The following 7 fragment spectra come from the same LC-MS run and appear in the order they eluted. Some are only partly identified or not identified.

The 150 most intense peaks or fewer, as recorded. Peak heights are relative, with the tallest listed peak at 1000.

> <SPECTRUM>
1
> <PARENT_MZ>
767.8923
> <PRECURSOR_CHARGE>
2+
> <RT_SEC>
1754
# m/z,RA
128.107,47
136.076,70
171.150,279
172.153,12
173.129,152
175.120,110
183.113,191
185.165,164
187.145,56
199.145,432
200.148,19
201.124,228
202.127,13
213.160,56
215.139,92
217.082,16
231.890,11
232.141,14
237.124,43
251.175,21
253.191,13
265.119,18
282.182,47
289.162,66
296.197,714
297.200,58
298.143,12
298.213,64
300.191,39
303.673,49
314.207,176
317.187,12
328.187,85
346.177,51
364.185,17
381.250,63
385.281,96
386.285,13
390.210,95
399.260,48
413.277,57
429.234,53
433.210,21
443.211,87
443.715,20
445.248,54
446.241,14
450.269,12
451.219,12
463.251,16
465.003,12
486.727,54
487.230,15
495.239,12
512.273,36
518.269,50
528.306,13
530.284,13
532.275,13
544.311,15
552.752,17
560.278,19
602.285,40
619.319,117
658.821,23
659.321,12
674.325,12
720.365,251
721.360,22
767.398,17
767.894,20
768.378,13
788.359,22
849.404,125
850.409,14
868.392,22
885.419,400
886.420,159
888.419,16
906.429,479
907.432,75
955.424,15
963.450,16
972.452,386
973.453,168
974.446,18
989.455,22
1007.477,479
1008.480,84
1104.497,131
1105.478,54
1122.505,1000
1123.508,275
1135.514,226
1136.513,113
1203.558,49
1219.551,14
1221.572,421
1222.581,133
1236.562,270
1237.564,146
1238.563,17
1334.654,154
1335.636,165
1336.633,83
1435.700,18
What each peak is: b(2) 199.145 | y(8) 885.419 | y(9) 972.452 | a(2) 171.150 | y(11) 1236.562 | y(10) 1135.514 | y(9) isotope 973.453 | y(12) 1335.636 | y(8) isotope 886.420 | y(11) isotope 1237.564 | y(10) isotope 1136.513 | y(1) 175.120 | y(8)++ 443.211 | y(12) isotope 1336.633 | imm Y 136.076 | b(3) 298.213 | b(4)-H2O 381.250 | y(9)++ 486.727 | internal VTY-H2O 346.177 | b(4) 399.260 | internal VVT-H2O 282.182 | internal VVT 300.191 | y(8)-NH3 868.392 | y(7) 788.359 | y(8)++ isotope 443.715 | y(5) 560.278 | b(2) isotope 200.148 | y(11) 2nd isotope 1238.563 | internal VTY 364.185 | y(9)-NH3 955.424 | b(5)-H2O 544.311 | y(9)++ isotope 487.230 | y(4) 446.241 | y(6) 674.325 | internal VTYS 451.219 | a(2) isotope 172.153
First choice: VVVTYSPNNNGVDR picked at isotope +1
P(correct): 0.99
Modifications: none | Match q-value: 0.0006

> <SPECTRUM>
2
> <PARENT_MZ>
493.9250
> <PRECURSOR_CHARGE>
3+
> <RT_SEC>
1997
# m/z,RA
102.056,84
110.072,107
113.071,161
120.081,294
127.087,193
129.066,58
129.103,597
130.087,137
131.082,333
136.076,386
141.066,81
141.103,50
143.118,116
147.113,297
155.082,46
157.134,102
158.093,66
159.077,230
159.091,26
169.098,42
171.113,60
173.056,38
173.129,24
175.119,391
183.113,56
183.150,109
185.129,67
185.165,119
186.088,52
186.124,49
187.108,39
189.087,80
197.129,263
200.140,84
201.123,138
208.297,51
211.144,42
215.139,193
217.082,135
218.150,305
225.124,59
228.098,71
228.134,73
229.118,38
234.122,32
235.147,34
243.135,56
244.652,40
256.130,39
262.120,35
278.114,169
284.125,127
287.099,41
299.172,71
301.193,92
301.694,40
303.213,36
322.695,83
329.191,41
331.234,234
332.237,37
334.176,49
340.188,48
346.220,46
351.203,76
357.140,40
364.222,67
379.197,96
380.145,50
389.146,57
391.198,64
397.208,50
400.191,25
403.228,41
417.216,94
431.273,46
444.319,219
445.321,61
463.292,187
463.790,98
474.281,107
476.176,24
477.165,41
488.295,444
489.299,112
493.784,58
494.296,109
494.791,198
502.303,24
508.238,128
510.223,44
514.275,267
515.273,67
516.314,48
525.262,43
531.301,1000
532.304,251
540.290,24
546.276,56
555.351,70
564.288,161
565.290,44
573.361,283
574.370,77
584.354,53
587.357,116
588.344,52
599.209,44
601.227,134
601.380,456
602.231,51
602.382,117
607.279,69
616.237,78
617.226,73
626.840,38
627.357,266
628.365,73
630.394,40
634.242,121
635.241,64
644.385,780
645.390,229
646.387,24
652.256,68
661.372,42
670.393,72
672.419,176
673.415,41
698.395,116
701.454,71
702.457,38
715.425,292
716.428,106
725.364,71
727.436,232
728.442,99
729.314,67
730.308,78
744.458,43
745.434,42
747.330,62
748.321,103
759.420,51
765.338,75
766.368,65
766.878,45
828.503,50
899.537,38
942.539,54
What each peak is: y(4) 531.301 | y(5) 644.385 | y(1) 175.119 | imm Y 136.076 | a(2) 131.082 | y(6) 715.425 | y(4)-NH3 514.275 | y(5)-NH3 627.357 | y(4) isotope 532.304 | b(2) 159.077 | y(5) isotope 645.390 | b(6)-H2O 634.242 | y(6)-NH3 698.395 | y(3) 474.281 | y(6) isotope 716.428 | b(7)-NH3 748.321 | imm E 102.056 | y(5)++ 322.695 | b(2)-H2O 141.066 | b(7) 765.338 | y(5)-NH3 isotope 628.365 | b(3)-H2O 228.098 | internal NLA 299.172 | b(6) 652.256 | y(4)-NH3 isotope 515.273 | y(1)-NH3 158.093 | b(6)-H2O isotope 635.241 | internal YNL 391.198 | b(7)-H2O 747.330 | y(8) 942.539 | internal SEY 380.145 | y(7) 828.503 | y(2) 346.220 | y(2)-NH3 329.191 | b(4)-H2O 357.140
First choice: GTSEYNLALGQK(+43.01)R
P(correct): 0.90
Modifications: carbamylation on K12 | Error: +3.7 ppm | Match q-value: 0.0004

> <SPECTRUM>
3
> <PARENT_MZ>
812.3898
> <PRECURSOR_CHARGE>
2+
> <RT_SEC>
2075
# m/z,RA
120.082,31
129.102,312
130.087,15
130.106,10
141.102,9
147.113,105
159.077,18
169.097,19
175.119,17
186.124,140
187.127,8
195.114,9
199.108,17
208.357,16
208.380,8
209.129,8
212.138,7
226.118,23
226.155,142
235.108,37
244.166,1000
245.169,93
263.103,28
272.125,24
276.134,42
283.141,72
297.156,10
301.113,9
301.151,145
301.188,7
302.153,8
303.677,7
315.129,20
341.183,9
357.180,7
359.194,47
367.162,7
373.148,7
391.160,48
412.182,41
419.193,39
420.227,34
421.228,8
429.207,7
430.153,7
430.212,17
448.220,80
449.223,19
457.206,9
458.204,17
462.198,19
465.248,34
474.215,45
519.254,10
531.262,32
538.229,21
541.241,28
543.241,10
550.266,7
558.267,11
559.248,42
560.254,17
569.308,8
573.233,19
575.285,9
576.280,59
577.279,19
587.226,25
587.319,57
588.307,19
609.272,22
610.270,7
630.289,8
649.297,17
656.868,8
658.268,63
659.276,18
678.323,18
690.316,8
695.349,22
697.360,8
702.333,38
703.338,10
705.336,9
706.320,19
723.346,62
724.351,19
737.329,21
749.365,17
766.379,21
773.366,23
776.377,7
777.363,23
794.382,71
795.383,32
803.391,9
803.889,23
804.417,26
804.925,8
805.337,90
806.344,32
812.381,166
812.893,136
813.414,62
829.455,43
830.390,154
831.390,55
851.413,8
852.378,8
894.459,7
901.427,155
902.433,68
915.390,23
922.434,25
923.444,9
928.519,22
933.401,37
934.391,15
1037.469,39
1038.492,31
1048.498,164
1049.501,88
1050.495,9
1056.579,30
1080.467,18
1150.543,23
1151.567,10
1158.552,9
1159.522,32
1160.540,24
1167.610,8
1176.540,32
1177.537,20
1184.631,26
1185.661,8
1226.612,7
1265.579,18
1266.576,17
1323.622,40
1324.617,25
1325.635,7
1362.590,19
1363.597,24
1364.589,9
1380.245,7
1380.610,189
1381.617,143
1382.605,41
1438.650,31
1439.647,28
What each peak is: -
First choice: none found

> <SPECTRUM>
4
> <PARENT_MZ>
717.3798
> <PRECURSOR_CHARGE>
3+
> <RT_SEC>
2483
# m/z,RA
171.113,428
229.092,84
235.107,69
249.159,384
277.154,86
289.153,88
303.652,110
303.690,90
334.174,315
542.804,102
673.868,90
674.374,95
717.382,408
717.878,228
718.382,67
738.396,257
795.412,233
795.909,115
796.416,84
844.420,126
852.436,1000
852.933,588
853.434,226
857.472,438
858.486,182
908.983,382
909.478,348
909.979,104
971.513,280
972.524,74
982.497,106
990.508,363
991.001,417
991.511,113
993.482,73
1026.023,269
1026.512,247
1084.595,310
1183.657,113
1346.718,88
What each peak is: y(14)++ 852.436 | y(14)++ isotope 852.933 | y(7) 857.472 | b(2) 171.113 | internal YI-CO 249.159 | y(15)++ 908.983 | y(16)++ 990.508 | y(15)++ isotope 909.478 | b(3) 334.174 | y(9) 1084.595 | y(8) 971.513 | y(17)++ 1026.023 | y(14)++ 2nd isotope 853.434 | y(10) 1183.657 | y(15)++ 2nd isotope 909.979 | y(9)++ 542.804 | y(11)++ isotope 674.374 | y(11)++ 673.868 | y(11) 1346.718 | internal YI 277.154 | y(8) isotope 972.524 | b(17)-H2O++ 993.482 | internal AY 235.107
First choice: VAYID(+57.02)NAYVLNPTRDQIK
P(correct): 0.70

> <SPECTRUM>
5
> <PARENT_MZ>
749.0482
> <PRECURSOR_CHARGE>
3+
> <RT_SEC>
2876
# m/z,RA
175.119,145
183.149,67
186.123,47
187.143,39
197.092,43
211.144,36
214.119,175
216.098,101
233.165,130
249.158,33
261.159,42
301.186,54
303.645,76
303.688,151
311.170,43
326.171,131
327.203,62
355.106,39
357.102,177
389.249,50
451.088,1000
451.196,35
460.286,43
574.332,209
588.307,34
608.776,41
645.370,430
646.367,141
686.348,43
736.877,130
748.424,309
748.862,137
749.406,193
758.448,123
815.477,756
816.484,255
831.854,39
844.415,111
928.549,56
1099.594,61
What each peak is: y(8) 815.477 | y(6) 645.370 | y(8) isotope 816.484 | y(5) 574.332 | b(2) 214.119 | y(1) 175.119 | y(6) isotope 646.367 | internal PID 326.171 | y(7) 758.448 | y(16)-H2O++ 844.415 | internal PI-CO 183.149 | y(9) 928.549 | y(3) 389.249 | a(2) 186.123 | b(3) 311.170 | b(2)-NH3 197.092 | b(6) 686.348 | y(4) 460.286 | internal PI 211.144
First choice: VNPIDFENSEGNLGLANATLR picked at isotope +1
P(correct): 0.85
Not ruled out: VNPIDFEN(+0.98)SEGNLGLANATLR, 0.05; VNPIDFENSEGN(+0.98)LGLANATLR, 0.05
Modifications: none | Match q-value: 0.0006

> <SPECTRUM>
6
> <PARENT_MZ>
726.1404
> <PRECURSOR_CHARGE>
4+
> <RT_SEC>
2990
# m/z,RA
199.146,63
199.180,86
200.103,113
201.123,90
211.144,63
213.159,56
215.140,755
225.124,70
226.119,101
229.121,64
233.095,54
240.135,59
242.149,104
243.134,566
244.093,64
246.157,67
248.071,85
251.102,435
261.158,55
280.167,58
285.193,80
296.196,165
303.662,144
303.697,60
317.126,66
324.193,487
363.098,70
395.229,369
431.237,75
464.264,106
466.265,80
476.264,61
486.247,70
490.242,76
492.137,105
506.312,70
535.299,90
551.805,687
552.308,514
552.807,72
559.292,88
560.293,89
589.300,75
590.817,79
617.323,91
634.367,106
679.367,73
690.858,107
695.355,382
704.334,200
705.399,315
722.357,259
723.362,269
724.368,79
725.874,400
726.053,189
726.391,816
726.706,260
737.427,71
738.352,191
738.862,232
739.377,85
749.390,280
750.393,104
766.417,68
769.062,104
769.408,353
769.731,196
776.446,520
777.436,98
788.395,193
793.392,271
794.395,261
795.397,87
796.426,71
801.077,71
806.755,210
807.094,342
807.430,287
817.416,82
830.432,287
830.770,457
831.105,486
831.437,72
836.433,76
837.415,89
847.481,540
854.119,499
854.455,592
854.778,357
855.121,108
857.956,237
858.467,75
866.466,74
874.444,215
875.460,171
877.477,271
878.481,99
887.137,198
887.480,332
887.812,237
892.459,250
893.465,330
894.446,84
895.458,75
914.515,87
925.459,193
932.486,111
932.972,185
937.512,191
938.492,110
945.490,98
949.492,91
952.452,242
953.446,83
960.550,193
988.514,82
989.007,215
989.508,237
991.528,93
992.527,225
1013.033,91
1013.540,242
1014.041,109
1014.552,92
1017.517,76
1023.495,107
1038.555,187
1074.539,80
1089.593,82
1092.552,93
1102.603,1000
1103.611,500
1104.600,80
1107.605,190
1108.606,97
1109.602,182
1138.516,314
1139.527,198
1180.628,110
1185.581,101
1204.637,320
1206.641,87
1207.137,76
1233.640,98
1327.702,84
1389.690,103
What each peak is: -
First choice: no confident match

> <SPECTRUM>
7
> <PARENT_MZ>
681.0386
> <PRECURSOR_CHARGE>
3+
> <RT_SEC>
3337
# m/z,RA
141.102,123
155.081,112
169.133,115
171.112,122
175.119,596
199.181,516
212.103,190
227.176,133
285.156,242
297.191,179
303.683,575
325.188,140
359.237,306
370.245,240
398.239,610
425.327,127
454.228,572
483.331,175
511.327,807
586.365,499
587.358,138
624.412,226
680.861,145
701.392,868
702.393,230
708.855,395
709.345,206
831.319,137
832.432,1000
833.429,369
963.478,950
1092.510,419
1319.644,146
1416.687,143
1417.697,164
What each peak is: y(7) 832.432 | y(8) 963.478 | y(6) 701.392 | b(6) 511.327 | y(1) 175.119 | internal PGGLE 454.228 | a(2) 199.181 | y(5) 586.365 | y(9) 1092.510 | y(13)++ 708.855 | y(7) isotope 833.429 | y(3) 359.237 | internal GAGV 285.156 | y(6) isotope 702.393 | b(7) 624.412 | internal PGG 212.103 | a(6) 483.331 | y(13) isotope 1417.697 | y(12) 1319.644 | y(13) 1416.687 | internal IPGG 325.188 | b(2) 227.176 | internal IG 171.112 | internal PG 155.081
First choice: IIGAGVIPGGLEMMDNLAIR picked at isotope +1
P(correct): 0.99
Modifications: none | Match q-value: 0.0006

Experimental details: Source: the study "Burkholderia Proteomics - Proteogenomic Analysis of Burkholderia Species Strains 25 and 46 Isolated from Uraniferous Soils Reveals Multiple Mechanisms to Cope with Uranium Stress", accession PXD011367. The sample was prepared from Burkholderia sp. H5.7(2011). Conditions of this sample: strain: SRS-46; genome: SAMN08567954; material: cells; treatment: uranyl nitrate; dose: 1000 µM uranium; time: 1 day; medium: 4 M medium with 0.04% yeast extract. Digestion: trypsin. Measurements were performed with Q Exactive as the instrument.